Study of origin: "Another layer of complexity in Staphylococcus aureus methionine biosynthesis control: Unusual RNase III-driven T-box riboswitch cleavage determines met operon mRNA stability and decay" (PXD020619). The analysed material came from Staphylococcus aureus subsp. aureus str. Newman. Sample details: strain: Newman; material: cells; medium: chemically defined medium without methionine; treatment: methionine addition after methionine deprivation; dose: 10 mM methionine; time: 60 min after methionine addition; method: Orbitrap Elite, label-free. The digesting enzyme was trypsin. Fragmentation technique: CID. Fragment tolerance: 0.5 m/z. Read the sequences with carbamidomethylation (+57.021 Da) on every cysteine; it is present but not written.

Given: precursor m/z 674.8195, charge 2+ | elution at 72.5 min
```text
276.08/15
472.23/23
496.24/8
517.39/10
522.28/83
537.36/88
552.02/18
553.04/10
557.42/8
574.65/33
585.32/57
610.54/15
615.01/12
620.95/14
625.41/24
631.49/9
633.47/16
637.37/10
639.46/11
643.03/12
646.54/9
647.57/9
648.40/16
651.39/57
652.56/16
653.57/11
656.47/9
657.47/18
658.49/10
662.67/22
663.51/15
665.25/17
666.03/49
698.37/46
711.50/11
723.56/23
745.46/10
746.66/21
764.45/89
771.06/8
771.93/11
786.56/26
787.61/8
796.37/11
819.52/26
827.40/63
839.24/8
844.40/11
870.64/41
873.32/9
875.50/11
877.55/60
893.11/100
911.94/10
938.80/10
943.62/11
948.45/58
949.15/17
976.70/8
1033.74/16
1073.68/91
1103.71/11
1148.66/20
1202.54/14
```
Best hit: CDPVILEPM(ox)MK (0.50); alternatively CDPVILEPMM(ox)K (0.45)
These differ only in where the modification sits.
Protein match: Elongation factor G (fusA, A6QEJ9)
Position in protein: 596-606
Protein's organism: Staphylococcus aureus
Assigned peaks, assuming the first:
276.08	b(2)
472.23	b(4)
522.28	y(4)
537.36	y(9)++
585.32	b(5)
651.39	y(5)
652.56	y(5) M+1
666.03	prec-H2O++
698.37	b(6)
764.45	y(6)
827.40	b(7)
877.55	y(7)
976.70	y(8)
1073.68	y(9)
1202.54	b(10)